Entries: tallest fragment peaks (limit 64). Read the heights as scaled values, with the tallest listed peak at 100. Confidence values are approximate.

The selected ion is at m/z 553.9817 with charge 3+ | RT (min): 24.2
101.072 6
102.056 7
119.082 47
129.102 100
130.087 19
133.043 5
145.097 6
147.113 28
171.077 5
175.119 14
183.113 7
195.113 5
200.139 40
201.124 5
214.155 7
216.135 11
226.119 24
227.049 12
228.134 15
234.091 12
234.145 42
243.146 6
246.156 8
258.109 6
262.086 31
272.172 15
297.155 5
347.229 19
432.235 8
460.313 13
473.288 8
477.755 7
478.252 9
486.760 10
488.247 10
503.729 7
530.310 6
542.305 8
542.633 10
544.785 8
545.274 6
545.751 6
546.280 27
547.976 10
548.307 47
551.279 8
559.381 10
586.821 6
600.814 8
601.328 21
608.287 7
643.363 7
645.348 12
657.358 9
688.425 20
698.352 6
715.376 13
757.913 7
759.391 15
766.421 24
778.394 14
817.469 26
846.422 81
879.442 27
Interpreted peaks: 101.07: imm Q | 102.06: imm E | 129.10: y1-H2O | 130.09: y1-NH3 | 147.11: y1 | 216.14: y2-H2O | 234.15: y2 | 297.16: b3-NH3 | 347.23: y3 | 460.31: y4 | 473.29: y8²⁺ | 477.76: b9-H2O²⁺ | 478.25: b9-NH3²⁺ | 486.76: b9²⁺ | 488.25: b5 | 530.31: y9²⁺ | 547.98: prec-H2O³⁺ | 548.31: prec-NH3³⁺ | 551.28: b10²⁺ | 559.38: y5 | 600.81: b11²⁺ | 601.33: b6 | 657.36: b12²⁺ | 688.43: y6 | 698.35: b7-NH3 | 715.38: b7 | 757.91: y14-NH3²⁺ | 766.42: y14²⁺ | 817.47: y7
Proposed peptide: KGQSSINKEEVILSK
Certainty: 99%
Modified residues: none
Mass error: +1.8 ppm
Cleavages seen: 11 of 14
Stretches of unproven order: G2-S5

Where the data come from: The analysed material came from Homo sapiens. Sample conditions: strain: HEK293T; medium: DMEM with 10% fetal calf serum and 2 mM glutamine; method: Q Exactive, HCD, label-free. The sample was digested using trypsin. The peptide ions were fragmented by HCD.